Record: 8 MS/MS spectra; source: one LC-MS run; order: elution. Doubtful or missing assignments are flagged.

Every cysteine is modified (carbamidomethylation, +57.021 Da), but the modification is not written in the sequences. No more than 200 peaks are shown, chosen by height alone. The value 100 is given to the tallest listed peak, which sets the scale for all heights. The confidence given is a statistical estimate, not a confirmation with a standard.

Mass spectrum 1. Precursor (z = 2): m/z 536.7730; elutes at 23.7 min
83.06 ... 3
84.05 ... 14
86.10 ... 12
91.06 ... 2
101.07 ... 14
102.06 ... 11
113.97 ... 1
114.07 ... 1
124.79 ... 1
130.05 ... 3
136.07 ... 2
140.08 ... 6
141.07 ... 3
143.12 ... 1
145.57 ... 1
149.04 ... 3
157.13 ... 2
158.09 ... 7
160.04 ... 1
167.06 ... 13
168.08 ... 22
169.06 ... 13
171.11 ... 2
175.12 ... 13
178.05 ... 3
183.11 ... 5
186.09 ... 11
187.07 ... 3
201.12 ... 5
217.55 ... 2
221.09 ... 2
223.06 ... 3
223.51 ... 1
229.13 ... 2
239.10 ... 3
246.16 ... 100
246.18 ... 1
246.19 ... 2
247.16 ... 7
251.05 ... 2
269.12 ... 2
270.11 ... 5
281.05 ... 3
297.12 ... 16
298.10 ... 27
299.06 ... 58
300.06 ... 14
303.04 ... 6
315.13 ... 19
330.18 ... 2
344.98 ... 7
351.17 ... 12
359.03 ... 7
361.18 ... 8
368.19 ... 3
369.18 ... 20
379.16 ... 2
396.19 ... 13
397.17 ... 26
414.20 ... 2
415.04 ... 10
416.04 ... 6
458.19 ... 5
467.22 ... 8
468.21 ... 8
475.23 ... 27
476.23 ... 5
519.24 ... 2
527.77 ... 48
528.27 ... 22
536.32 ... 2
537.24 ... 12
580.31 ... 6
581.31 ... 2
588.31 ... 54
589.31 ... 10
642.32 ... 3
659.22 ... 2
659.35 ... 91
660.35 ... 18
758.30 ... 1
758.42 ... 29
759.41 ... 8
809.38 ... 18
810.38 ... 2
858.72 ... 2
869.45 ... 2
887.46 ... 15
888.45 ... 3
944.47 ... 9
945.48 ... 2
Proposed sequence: QGEVALNDAR (99%)
Modified residues: none
Theoretical neutral mass: 1071.5309 Da
Fragment matches: 175.12 = y1; 246.16 = y2; 361.18 = y3; 475.23 = y4; 588.31 = y5; 659.35 = y6; 330.18 = y6²⁺; 758.42 = y7; 887.46 = y8; 186.09 = b2; 315.13 = b3; 414.20 = b4; 642.32 = y6-NH3; 869.45 = y8-H2O; 168.08 = b2-H2O; 169.06 = b2-NH3; 297.12 = b3-H2O; 298.10 = b3-NH3; 396.19 = b4-H2O; 397.17 = b4-NH3; 467.22 = b5-H2O; 468.21 = b5-NH3; 580.31 = b6-H2O; 809.38 = b8-H2O; 101.07 = a1; 158.09 = a2; 527.77 = prec-H2O²⁺; 143.12 = internal VA-CO; 171.11 = internal VA; 187.07 = internal GE; 84.05 = Imm-E-H2O; 86.10 = Imm-L/I; 102.06 = Imm-E; 247.16 = y2 isotope; 476.23 = y4 isotope; 528.27 = prec-H2O²⁺ isotope; 581.31 = b6-H2O isotope; 589.31 = y5 isotope; 660.35 = y6 isotope; 810.38 = b8-H2O isotope

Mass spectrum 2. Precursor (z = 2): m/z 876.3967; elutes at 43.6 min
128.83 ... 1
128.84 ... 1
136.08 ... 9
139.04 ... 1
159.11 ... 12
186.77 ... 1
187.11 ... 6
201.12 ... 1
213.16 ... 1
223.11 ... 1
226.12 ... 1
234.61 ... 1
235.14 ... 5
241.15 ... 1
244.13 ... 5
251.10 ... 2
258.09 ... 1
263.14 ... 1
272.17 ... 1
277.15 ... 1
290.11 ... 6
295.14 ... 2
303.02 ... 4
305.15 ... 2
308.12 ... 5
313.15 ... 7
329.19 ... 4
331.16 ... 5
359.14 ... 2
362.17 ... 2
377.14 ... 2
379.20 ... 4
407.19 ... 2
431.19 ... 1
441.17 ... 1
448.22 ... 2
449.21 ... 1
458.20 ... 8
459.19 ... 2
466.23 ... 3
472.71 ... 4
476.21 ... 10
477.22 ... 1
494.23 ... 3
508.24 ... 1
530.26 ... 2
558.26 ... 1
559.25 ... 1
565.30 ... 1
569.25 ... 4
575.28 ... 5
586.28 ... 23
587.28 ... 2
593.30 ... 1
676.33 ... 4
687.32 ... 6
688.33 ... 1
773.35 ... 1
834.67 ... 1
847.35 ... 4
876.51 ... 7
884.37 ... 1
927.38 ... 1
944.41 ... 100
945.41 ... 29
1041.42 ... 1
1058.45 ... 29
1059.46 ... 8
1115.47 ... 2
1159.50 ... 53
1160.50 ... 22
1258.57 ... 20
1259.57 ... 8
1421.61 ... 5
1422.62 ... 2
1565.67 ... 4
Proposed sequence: SVGSYVTNPCTPCGPR (99%)
Modified residues: only the fixed ones
Theoretical neutral mass: 1750.7767 Da
Fragment matches: 272.17 = y2; 329.19 = y3; 586.28 = y5; 687.32 = y6; 847.35 = y7; 944.41 = y8; 472.71 = y8²⁺; 1058.45 = y9; 1159.50 = y10; 1258.57 = y11; 1565.67 = y14; 187.11 = b2; 244.13 = b3; 331.16 = b4; 494.23 = b5; 569.25 = y5-NH3; 927.38 = y8-NH3; 1041.42 = y9-NH3; 226.12 = b3-H2O; 313.15 = b4-H2O; 476.21 = b5-H2O; 575.28 = b6-H2O; 676.33 = b7-H2O; 159.11 = a2; 466.23 = a5; 201.12 = internal VT; 223.11 = internal SY-CO; 235.14 = internal YV-CO; 251.10 = internal SY; 258.09 = internal PC; 263.14 = internal YV; 290.11 = internal GSY-H2O; 308.12 = internal GSY; 359.14 = internal PCT; 407.19 = internal VGSY; 136.08 = Imm-Y; 477.22 = b5-H2O isotope; 587.28 = y5 isotope; 688.33 = y6 isotope; 945.41 = y8 isotope; 1059.46 = y9 isotope; 1160.50 = y10 isotope; 1259.57 = y11 isotope

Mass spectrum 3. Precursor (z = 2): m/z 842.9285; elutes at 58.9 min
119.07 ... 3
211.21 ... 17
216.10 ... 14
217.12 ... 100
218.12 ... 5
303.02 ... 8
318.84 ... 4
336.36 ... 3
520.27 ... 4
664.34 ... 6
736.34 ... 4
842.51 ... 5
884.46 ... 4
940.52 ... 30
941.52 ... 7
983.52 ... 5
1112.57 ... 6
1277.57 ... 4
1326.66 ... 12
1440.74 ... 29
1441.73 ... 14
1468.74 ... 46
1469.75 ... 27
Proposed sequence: SQLGDRLNVEVDAAPT (90%)
Modified residues: none
Theoretical neutral mass: 1683.8428 Da
Fragment matches: 217.12 = y2; 216.10 = b2; 884.46 = b8; 983.52 = b9; 1112.57 = b10; 1326.66 = b12; 1468.74 = b14; 1440.74 = a14; 218.12 = y2 isotope; 1469.75 = b14 isotope

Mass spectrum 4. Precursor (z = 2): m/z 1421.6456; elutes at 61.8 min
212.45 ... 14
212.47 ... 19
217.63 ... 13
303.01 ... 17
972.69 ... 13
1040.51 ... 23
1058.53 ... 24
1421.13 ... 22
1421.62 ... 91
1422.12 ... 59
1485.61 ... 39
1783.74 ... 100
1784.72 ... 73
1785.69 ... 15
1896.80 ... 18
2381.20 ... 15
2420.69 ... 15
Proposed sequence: GLLDSEDSKLPSNPCATTNASSNFCR with an M+1 precursor (60%); else something else (40%)
Fragment matches: 1485.61 = y13; 1783.74 = y16; 1896.80 = y17; 1058.53 = b10; 1040.51 = b10-H2O

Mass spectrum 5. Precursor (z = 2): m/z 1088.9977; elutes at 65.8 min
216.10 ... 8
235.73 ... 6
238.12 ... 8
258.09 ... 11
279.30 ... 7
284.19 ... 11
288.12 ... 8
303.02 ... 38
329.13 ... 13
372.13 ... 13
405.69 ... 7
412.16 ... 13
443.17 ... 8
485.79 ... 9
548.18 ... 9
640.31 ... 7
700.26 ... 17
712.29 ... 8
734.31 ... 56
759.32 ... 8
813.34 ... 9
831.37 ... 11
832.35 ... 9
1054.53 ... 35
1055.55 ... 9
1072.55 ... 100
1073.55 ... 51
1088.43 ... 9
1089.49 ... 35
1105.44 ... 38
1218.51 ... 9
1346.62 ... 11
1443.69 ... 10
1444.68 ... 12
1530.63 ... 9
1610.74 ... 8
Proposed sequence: GLLDSEDTKLPCNPCATTNA (90%)
Modified residues: only the fixed ones
Theoretical neutral mass: 2175.9776 Da
Fragment matches: 734.31 = y7; 1105.44 = y10; 1218.51 = y11; 1346.62 = y12; 284.19 = b3; 831.37 = b8; 1072.55 = b10; 1443.69 = b13; 288.12 = y3-NH3; 1054.53 = b10-H2O; 216.10 = internal TN; 258.09 = internal PC; 329.13 = internal PCA; 372.13 = internal PCN; 443.17 = internal NPCA; 1073.55 = b10 isotope; 1444.68 = b13 isotope

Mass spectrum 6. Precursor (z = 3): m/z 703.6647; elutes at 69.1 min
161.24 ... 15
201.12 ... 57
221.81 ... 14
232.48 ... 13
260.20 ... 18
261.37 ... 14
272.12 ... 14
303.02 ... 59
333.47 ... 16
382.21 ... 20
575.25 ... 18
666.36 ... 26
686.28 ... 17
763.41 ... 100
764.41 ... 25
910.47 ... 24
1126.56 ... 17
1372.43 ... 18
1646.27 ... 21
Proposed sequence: TSTFSSPCQTTFPGSLAYR with an M+1 precursor (60%); else something else (40%)
Fragment matches: 666.36 = y6; 763.41 = y7; 382.21 = y7²⁺; 910.47 = y8; 272.12 = b3-H2O; 764.41 = y7 isotope

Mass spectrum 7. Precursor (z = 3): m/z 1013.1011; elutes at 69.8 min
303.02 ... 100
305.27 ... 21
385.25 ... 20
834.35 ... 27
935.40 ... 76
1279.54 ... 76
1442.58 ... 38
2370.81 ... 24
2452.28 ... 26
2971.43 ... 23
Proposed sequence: TDLCSPSSCQLGSSLYSQETCCEPIR with an M+2 precursor (60%); else something else (40%)
Fragment matches: 385.25 = y3; 834.35 = y6; 935.40 = y7; 1279.54 = y10; 1442.58 = y11

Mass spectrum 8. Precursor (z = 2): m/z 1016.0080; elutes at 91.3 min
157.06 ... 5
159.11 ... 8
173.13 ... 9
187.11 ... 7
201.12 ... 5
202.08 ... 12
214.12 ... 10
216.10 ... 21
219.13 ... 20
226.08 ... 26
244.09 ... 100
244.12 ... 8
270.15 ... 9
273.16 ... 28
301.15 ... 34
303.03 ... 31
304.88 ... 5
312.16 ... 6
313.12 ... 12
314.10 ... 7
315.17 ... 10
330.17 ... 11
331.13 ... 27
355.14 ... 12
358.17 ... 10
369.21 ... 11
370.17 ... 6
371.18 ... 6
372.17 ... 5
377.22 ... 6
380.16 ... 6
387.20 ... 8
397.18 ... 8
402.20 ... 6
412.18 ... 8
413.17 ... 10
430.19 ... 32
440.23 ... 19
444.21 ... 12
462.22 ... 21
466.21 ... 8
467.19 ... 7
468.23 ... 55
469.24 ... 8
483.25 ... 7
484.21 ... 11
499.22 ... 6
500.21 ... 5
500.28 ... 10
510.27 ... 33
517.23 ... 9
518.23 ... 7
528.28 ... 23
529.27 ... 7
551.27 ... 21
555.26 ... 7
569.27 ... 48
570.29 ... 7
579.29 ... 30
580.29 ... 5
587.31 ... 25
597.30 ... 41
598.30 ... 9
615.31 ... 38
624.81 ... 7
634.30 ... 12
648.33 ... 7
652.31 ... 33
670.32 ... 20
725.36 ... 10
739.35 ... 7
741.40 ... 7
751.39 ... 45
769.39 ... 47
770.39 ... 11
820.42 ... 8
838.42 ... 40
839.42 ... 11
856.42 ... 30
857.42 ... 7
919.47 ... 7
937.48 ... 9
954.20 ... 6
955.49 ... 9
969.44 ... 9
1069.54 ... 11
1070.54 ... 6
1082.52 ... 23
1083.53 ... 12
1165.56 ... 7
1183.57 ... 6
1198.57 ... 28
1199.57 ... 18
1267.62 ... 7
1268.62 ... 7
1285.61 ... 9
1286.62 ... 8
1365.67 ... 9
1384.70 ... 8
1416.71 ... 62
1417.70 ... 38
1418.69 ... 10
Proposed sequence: SGGVGGLSPPCITTVSVNESL (99%)
Modified residues: only the fixed ones
Theoretical neutral mass: 2029.9990 Da
Fragment matches: 219.13 = y2; 462.22 = y4; 648.33 = y6; 1416.71 = y13; 202.08 = b3; 301.15 = b4; 358.17 = b5; 528.28 = b7; 615.31 = b8; 969.44 = b11; 1082.52 = b12; 1183.57 = b13; 201.12 = y2-H2O; 330.17 = y3-H2O; 444.21 = y4-H2O; 397.18 = b6-H2O; 510.27 = b7-H2O; 597.30 = b8-H2O; 1165.56 = b13-H2O; 1365.67 = b15-H2O; 273.16 = a4; 500.28 = a7; 587.31 = a8; 214.12 = internal GGV; 313.12 = internal NES-H2O; 315.17 = internal GGLS; 331.13 = internal NES; 355.14 = internal PPC; 430.19 = internal SVNE; 468.23 = internal PPCI; 569.27 = internal PPCIT; 670.32 = internal PPCITT; 598.30 = b8-H2O isotope; 1083.53 = b12 isotope

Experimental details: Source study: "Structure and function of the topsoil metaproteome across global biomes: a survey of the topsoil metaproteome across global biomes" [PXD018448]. One composite topsoil sample per location was analysed. Recorded for this sample: organism: soil microbial community; material: topsoil (0-10 cm, composite); extract: SDS boiling extraction, in-gel tryptic digest. Proteolysis: trypsin. The fragmentation method was HCD, and the measurements were made on Q Exactive.